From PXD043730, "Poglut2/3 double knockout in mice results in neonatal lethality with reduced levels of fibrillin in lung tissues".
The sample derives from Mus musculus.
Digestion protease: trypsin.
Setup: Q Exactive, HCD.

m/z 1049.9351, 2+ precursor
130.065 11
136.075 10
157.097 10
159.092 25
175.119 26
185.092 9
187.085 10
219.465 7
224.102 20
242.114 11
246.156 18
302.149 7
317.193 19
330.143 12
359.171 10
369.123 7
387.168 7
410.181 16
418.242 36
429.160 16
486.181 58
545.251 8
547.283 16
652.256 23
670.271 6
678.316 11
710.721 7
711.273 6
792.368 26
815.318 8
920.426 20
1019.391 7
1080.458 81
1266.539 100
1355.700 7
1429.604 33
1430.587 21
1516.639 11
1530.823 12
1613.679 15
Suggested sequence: C(+39.99)VWGPSYWC(+57.02)QNMETAAR [likely]
Labelled peaks: imm Y = 136.075 | int(PS-CO) = 157.097 | imm W = 159.092 | y1 = 175.119 | int(PS) = 185.092 | int(GPS-H2O) = 224.102 | int(GPS) = 242.114 | y2 = 246.156 | y3 = 317.193 | y4 = 418.242 | b3 = 429.160 | b4 = 486.181 | y5 = 547.283 | b6-H2O = 652.256 | b6 = 670.271 | y6 = 678.316 | y7 = 792.368 | b7-H2O = 815.318 | y8 = 920.426 | y9 = 1080.458 | y10 = 1266.539 | y11 = 1429.604 | y12 = 1516.639 | y13 = 1613.679